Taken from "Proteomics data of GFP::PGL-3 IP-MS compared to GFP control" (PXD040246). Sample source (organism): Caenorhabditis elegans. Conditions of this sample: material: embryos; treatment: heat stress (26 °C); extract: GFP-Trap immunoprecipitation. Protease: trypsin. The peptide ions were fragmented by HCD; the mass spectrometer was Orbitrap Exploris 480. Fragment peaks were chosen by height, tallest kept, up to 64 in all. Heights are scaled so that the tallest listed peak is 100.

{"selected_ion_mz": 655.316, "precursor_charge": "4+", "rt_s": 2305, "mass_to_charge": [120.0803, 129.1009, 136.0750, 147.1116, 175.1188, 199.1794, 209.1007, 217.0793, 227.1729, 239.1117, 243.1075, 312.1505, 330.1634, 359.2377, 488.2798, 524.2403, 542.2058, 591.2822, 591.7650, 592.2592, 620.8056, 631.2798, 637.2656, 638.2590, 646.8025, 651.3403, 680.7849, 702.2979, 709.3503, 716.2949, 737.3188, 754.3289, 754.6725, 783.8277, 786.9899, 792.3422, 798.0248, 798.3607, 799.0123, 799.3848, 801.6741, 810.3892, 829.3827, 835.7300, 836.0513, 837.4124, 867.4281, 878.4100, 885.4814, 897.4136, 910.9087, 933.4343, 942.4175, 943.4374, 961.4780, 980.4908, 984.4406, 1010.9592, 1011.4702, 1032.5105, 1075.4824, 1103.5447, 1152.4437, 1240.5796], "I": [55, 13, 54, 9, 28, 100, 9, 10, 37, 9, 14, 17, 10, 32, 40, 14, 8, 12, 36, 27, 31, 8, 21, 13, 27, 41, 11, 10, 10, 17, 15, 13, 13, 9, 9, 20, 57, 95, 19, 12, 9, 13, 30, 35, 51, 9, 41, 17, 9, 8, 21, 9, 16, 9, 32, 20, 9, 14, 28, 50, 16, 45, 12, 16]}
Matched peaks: [(120.0803, "Imm-F"), (136.0750, "Imm-Y"), (175.1188, "y1+"), (199.1794, "a2+"), (209.1007, "int HA"), (227.1729, "b2+"), (239.1117, "int TH"), (243.1075, "int NQ"), (359.2377, "y3+"), (488.2798, "y4+"), (620.8056, "y10++"), (651.3403, "y5+"), (798.0248, "y19+++"), (798.3607, "y19+++ M+1"), (829.3827, "b14++"), (835.7300, "y20+++"), (910.9087, "b15++"), (933.4343, "y15-H2O++"), (961.4780, "y7+"), (984.4406, "b16++"), (1010.9592, "y16++"), (1011.4702, "b8+"), (1032.5105, "y8+"), (1075.4824, "y17++"), (1103.5447, "y9+")]
Plausible peptides:
#1 LLNQEHEFETHHAAYFYEAIR 99%
Chemical formula: C120H168N32O35
Calculated monoisotopic mass: 2617.2350 Da
Bond coverage: 14 of 20
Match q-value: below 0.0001
Taxon: Caenorhabditis elegans